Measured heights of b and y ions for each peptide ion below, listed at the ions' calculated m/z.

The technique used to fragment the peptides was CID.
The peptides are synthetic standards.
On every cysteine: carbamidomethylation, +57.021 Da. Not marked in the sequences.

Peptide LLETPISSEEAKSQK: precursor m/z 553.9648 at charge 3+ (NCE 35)
- 227.175 854 = b2
- 275.171 2 = y2
- 281.171 11 = y5²⁺
- 356.218 140 = b3
- 362.203 45 = y3
- 410.214 4 = y7²⁺
- 453.730 23 = y8²⁺
- 457.266 167 = b4
- 490.298 21 = y4
- 497.246 61 = y9²⁺
- 561.336 10 = y5
- 602.314 827 = y11²⁺
- 649.846 10 = b12²⁺
- 652.838 848 = y12²⁺
- 667.403 9 = b6
- 690.378 12 = y6
- 693.362 4 = b13²⁺
- 754.435 3 = b7
- 757.391 15 = b14²⁺
- 773.902 999 = y14²⁺
- 819.421 2 = y7
- 841.467 1 = b8
- 906.453 8 = y8
- 970.509 2 = b9
- 993.485 24 = y9
- 1099.552 3 = b10
- 1106.569 1 = y10
- 1170.589 1 = b11
- 1203.622 3 = y11

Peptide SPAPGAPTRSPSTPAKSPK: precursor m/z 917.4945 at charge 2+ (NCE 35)
- 256.129 2 = b3
- 331.198 122 = y3
- 353.182 3 = b4
- 410.203 6 = b5
- 418.225 2 = b9²⁺
- 459.293 26 = y4
- 461.741 1 = b10²⁺
- 481.241 52 = b6
- 500.277 2 = y10²⁺
- 510.267 1 = b11²⁺
- 530.330 11 = y5
- 578.293 2 = b7
- 578.328 2 = y11²⁺
- 604.307 14 = b13²⁺
- 627.382 172 = y6
- 652.833 12 = b14²⁺
- 677.378 46 = y13²⁺
- 679.341 21 = b8
- 688.352 58 = b15²⁺
- 712.896 22 = y14²⁺
- 728.430 34 = y7
- 741.407 10 = y15²⁺
- 752.399 114 = b16²⁺
- 789.934 873 = y16²⁺
- 795.915 999 = b17²⁺
- 815.462 10 = y8
- 825.452 378 = y17²⁺
- 835.442 91 = b9
- 844.442 142 = b18²⁺
- 873.979 46 = y18²⁺
- 912.515 1 = y9
- 922.474 36 = b10
- 999.547 50 = y10
- 1019.527 6 = b11
- 1106.559 56 = b12
- 1155.648 18 = y11
- 1207.607 357 = b13
- 1256.696 7 = y12
- 1304.659 3 = b14
- 1353.749 156 = y13
- 1375.696 182 = b15
- 1424.786 12 = y14
- 1481.807 21 = y15
- 1503.791 486 = b16
- 1578.860 63 = y16
- 1590.823 93 = b17
- 1649.897 12 = y17
- 1687.876 1 = b18

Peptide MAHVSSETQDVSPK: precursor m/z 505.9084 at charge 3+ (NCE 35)
- 147.113 8 = y1
- 166.102 3 = y3²⁺
- 203.085 15 = b2
- 220.110 7 = b4²⁺
- 244.166 141 = y2
- 263.626 7 = b5²⁺
- 273.150 7 = y5²⁺
- 307.142 12 = b6²⁺
- 331.198 553 = y3
- 337.179 191 = y6²⁺
- 340.144 54 = b3
- 371.663 303 = b7²⁺
- 387.703 721 = y7²⁺
- 422.187 676 = b8²⁺
- 430.266 519 = y4
- 439.212 81 = b4
- 452.225 51 = y8²⁺
- 486.216 560 = b9²⁺
- 526.244 83 = b5
- 539.257 37 = y10²⁺
- 543.730 686 = b10²⁺
- 545.293 999 = y5
- 588.791 26 = y11²⁺
- 593.264 627 = b11²⁺
- 613.276 82 = b6
- 636.780 256 = b12²⁺
- 657.320 44 = y12²⁺
- 673.352 628 = y6
- 685.306 74 = b13²⁺
- 692.839 73 = y13²⁺
- 742.319 385 = b7
- 774.399 262 = y7
- 843.367 122 = b8
- 903.442 9 = y8
- 971.425 11 = b9
- 990.474 2 = y9
- 1077.506 1 = y10
- 1086.452 12 = b10
- 1185.521 2 = b11

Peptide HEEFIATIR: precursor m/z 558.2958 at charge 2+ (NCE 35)
- 175.119 24 = y1
- 267.109 296 = b2
- 272.114 1 = b4²⁺
- 287.190 1 = y5²⁺
- 288.203 14 = y2
- 364.174 1 = b6²⁺
- 389.251 51 = y3
- 396.151 62 = b3
- 414.698 4 = b7²⁺
- 425.245 2 = y7²⁺
- 460.288 170 = y4
- 489.766 1 = y8²⁺
- 543.220 76 = b4
- 573.372 146 = y5
- 656.304 85 = b5
- 720.440 325 = y6
- 727.341 42 = b6
- 828.389 20 = b7
- 849.483 999 = y7
- 941.473 22 = b8
- 978.525 516 = y8

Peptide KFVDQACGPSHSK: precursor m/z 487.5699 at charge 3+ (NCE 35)
- 147.113 6 = y1
- 186.106 6 = y3²⁺
- 229.622 1 = y4²⁺
- 234.145 66 = y2
- 276.171 21 = b2
- 278.148 70 = y5²⁺
- 306.659 109 = y6²⁺
- 309.666 54 = b5²⁺
- 345.184 139 = b6²⁺
- 371.204 72 = y3
- 375.239 52 = b3
- 386.674 205 = y7²⁺
- 422.193 90 = y8²⁺
- 425.200 26 = b7²⁺
- 458.236 42 = y4
- 486.222 2 = y9²⁺
- 490.266 16 = b4
- 502.237 3 = b9²⁺
- 543.735 118 = y10²⁺
- 545.753 5 = b10²⁺
- 555.289 264 = y5
- 593.269 237 = y11²⁺
- 612.310 547 = y6
- 614.282 101 = b11²⁺
- 618.325 178 = b5
- 657.798 189 = b12²⁺
- 666.804 999 = y12²⁺
- 689.362 205 = b6
- 772.341 262 = y7
- 843.378 44 = y8
- 849.392 37 = b7
- 906.414 25 = b8
- 971.436 5 = y9
- 1086.463 14 = y10
- 1090.499 4 = b10

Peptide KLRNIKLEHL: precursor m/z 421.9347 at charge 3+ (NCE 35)
- 132.102 51 = y1
- 135.084 1 = y2²⁺
- 199.605 2 = y3²⁺
- 242.186 6 = b2
- 256.147 13 = y4²⁺
- 256.669 13 = b4²⁺
- 269.161 61 = y2
- 313.211 22 = b5²⁺
- 320.195 21 = y5²⁺
- 377.258 120 = b6²⁺
- 398.203 39 = y3
- 398.287 39 = b3
- 433.758 16 = y7²⁺
- 433.800 16 = b7²⁺
- 498.322 31 = b8²⁺
- 511.287 201 = y4
- 511.809 201 = y8²⁺
- 512.330 106 = b4
- 566.851 999 = b9²⁺
- 568.351 398 = y9²⁺
- 625.414 61 = b5
- 639.382 39 = y5
- 752.466 4 = y6
- 753.509 8 = b6
- 866.509 5 = y7
- 866.593 5 = b7
- 995.636 7 = b8
- 1022.611 1 = y8

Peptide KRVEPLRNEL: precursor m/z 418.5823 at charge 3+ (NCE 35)
- 132.102 77 = y1
- 143.105 2 = b2²⁺
- 257.161 179 = b4²⁺
- 261.145 6 = y2
- 266.148 2 = y4²⁺
- 285.203 9 = b2
- 305.687 77 = b5²⁺
- 362.229 170 = b6²⁺
- 371.216 569 = y6²⁺
- 375.187 377 = y3
- 384.272 8 = b3
- 435.738 1 = y7²⁺
- 440.280 42 = b7²⁺
- 485.272 17 = y8²⁺
- 497.301 131 = b8²⁺
- 513.314 178 = b4
- 531.289 277 = y4
- 561.823 999 = b9²⁺
- 563.322 101 = y9²⁺
- 610.367 65 = b5
- 644.373 74 = y5
- 723.451 35 = b6
- 741.425 281 = y6
- 870.468 1 = y7
- 969.536 1 = y8

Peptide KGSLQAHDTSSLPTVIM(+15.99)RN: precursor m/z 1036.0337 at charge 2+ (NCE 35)
- 289.162 1 = y2
- 386.240 21 = b4
- 436.197 49 = y3
- 513.254 6 = b10²⁺
- 514.298 72 = b5
- 549.281 117 = y4
- 567.303 69 = y10²⁺
- 585.336 167 = b6
- 613.312 60 = b12²⁺
- 648.350 40 = y5
- 675.340 17 = y12²⁺
- 712.362 50 = b14²⁺
- 722.394 298 = b7
- 749.397 38 = y6
- 761.897 27 = b15²⁺
- 779.388 17 = y14²⁺
- 818.439 36 = b16²⁺
- 837.421 999 = b8
- 843.417 28 = y15²⁺
- 846.450 752 = y7
- 899.959 47 = y16²⁺
- 938.469 462 = b9
- 943.475 204 = y17²⁺
- 959.534 190 = y8
- 970.007 474 = b18²⁺
- 971.986 460 = y18²⁺
- 1025.501 58 = b10
- 1046.566 63 = y9
- 1112.533 137 = b11
- 1133.598 149 = y10
- 1225.617 892 = b12
- 1234.646 673 = y11
- 1322.670 31 = b13
- 1349.673 292 = y12
- 1423.718 174 = b14
- 1486.732 245 = y13
- 1522.786 244 = b15
- 1557.769 179 = y14
- 1635.870 126 = b16
- 1685.828 44 = y15
- 1782.906 24 = b17
- 1798.912 2 = y16
- 1885.944 3 = y17
- 1942.965 2 = y18